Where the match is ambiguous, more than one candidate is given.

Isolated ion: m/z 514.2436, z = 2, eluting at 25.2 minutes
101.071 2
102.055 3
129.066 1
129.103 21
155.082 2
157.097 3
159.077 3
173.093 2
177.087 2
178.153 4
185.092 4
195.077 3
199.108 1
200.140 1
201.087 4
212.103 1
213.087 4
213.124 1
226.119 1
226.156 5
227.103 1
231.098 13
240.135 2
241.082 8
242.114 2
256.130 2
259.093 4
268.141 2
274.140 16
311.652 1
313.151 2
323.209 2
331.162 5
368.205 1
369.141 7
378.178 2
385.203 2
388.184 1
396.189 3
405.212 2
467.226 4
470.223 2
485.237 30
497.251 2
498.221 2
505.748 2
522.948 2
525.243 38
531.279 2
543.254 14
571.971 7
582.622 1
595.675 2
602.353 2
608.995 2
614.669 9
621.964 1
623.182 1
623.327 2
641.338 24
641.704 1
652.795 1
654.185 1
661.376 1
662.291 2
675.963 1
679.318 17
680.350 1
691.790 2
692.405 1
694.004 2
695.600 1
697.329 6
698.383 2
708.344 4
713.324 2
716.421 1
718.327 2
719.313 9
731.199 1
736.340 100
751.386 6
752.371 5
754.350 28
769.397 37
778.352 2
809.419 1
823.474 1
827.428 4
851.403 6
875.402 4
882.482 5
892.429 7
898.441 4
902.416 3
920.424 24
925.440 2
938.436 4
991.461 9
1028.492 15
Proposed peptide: EEQRPGGPSA (99%)
PTMs: none
Chemical formula: C41H66N14O17
Monoisotopic mass: 1026.4730 Da
Mass error: -0.4 ppm
Matched intensity: 70%
Bonds covered: 9 of 9
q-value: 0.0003
Precursor neutral mass: 1026.473 Da
Order taken from the database: none
Ions assigned:
  736.340 b7-H2O
  525.243 b4-H2O
  769.397 y8
  485.237 y6
  754.350 b7
  641.338 y7
  920.424 b9-H2O
  679.318 b6-H2O
  274.140 y3
  543.254 b4
  231.098 a2
  241.082 b2-H2O
  369.141 b3-H2O
  751.386 y8-H2O
  851.403 b8
  697.329 b6
  752.371 y8-NH3
  331.162 y4
  259.093 b2
  938.436 b9
  898.441 y9
  185.092 int. PS
  467.226 y6-H2O
  157.097 int. PS-CO
  102.055 a1
  159.077 y2-H2O
  396.189 int. PGGPS
  101.071 imm(Q)
  623.327 y7-H2O
  256.130 y3-H2O
  242.114 int. GPS
  313.151 y4-H2O
  177.087 y2
  385.203 y8(2+)
  155.082 int. PG
  368.205 int. RPGG
  388.184 y5
  212.103 int. PGG
  311.652 b5-H2O(2+)

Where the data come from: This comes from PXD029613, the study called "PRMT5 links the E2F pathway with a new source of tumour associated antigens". The material is from Homo sapiens. Recorded for this sample: strain: HCT116; material: colon cancer cells. No protease digestion was performed before the peptides were measured. Data were collected on Orbitrap Fusion Lumos.